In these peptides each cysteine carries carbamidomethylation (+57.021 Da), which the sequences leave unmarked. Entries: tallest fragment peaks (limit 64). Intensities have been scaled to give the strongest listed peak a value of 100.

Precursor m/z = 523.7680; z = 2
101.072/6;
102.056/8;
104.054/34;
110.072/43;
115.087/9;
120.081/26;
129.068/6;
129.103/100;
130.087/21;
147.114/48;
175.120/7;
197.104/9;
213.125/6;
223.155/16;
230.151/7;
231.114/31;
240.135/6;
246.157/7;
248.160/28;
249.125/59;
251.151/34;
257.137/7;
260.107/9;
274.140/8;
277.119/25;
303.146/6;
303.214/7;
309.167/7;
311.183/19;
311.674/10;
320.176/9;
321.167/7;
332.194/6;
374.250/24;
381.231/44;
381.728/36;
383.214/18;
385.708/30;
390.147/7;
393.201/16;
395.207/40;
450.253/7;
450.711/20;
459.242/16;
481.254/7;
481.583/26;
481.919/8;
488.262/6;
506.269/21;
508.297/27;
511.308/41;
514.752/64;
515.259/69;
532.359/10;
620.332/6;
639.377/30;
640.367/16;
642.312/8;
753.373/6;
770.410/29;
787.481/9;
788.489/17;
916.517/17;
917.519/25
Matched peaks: 147.11 y1, 303.21 y2, 374.25 y3, 511.31 y4, 770.41 y6, 385.71 y6^2+, 459.24 y7^2+, 277.12 b2, 450.71 b7^2+, 129.10 y1-H2O, 130.09 y1-NH3, 311.67 y5-NH3^2+, 390.15 b3-H2O, 102.06 a1, 249.13 a2, 260.11 internal MQ, 101.07 imm. Q, 104.05 imm. M, 110.07 imm. H, 120.08 imm. F
Likeliest peptide: EFMQHARK
Assignment confidence: 99%
Chemical formula: C45H71N15O12S
Matched intensity: 42%
Bond coverage: 6 of 7
Organism: Homo sapiens
Neutral mass: 1045.521 Da
Residues whose order the peaks leave open: M3-Q4

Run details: Material from Homo sapiens was analysed. Protein digestion was performed with trypsin. Fragmentation technique: HCD.